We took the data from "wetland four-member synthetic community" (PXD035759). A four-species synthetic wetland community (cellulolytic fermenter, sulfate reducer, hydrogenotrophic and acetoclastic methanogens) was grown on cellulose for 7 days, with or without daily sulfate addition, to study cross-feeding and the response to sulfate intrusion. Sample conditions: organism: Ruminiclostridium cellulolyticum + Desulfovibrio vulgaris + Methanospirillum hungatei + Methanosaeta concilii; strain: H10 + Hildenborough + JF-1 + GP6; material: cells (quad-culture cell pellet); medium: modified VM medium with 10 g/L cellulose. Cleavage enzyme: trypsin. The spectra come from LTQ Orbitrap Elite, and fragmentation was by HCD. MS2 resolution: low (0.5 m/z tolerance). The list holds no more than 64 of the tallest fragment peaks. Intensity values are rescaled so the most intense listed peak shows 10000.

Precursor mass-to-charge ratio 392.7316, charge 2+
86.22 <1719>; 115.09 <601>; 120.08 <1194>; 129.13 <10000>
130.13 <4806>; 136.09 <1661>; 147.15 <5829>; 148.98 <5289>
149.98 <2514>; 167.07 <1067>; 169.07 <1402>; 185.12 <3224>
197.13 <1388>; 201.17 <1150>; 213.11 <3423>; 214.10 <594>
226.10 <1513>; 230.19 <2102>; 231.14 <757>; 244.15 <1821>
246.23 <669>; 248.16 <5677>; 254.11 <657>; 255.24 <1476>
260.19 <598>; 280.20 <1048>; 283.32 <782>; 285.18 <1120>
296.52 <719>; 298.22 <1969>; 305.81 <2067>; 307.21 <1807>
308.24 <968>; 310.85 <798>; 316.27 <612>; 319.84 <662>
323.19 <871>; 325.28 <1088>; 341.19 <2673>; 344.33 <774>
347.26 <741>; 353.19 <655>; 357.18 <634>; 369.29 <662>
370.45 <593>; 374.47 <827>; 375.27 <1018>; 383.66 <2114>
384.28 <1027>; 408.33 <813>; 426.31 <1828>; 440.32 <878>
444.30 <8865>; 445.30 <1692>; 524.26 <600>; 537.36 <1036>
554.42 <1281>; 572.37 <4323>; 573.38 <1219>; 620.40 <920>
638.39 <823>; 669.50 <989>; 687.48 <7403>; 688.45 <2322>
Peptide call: PDKPVTK (firm, 99%)
Chemical formula: C35H61N9O11
Calculated mass: 783.4491 Da
Mass error: -0.5 ppm
Share of listed intensity explained: 57%
Bond coverage: 6 of 6
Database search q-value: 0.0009
Source protein: Large ribosomal subunit protein uL16 (rplP, B8I7Y6)
Neutral mass: 783.449 Da
Annotated peaks: 129.13 -> y(1)-H2O, 147.15 -> y(1), 185.12 -> a(2), 213.11 -> b(2), 230.19 -> y(2)-H2O, 248.16 -> y(2), 323.19 -> b(3)-H2O, 341.19 -> b(3), 344.33 -> y(6)++, 347.26 -> y(3), 383.66 -> p-H2O++, 426.31 -> y(4)-H2O, 444.30 -> y(4), 445.30 -> y(4) iso1, 537.36 -> b(5), 554.42 -> y(5)-H2O, 572.37 -> y(5), 573.38 -> y(5) iso1, 620.40 -> b(6)-H2O, 638.39 -> b(6), 687.48 -> y(6), 688.45 -> y(6) iso1